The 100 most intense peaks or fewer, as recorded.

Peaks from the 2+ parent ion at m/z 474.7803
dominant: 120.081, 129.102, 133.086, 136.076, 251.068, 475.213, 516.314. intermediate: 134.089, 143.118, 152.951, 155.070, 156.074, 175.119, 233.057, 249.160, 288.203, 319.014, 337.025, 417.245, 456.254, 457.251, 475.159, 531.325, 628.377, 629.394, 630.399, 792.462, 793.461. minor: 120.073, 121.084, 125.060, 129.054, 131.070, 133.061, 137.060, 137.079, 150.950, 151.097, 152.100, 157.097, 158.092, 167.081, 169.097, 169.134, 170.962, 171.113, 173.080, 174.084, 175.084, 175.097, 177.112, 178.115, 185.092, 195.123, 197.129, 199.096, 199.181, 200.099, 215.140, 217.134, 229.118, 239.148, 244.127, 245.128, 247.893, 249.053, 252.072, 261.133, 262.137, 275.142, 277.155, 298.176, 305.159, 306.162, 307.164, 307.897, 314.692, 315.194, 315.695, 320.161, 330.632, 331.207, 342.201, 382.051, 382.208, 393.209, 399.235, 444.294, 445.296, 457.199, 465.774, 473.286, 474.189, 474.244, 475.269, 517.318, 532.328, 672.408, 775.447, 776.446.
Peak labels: 175.119 y1+, 288.203 y2+, 417.245 y3+, 516.314 y4+, 629.394 y5+, 792.462 y6+, 157.097 b2+, 320.161 b3+, 158.092 y1-NH3+, 399.235 y3-H2O+, 129.102 a2+, 465.774 precursor-H2O++, 342.201 LVE internal, 136.076 immonium Y, 137.079 immonium Y M+1, 517.318 y4+ M+1, 630.399 y5+ M+1, 793.461 y6+ M+1
Match: GVYLVELR
Confidence: confident
Mods: none
Measured neutral mass: 947.546 Da
Order taken from the database: G1-V2

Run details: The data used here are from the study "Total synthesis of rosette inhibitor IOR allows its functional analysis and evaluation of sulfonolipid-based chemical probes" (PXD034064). The proteins were cleaved with trypsin.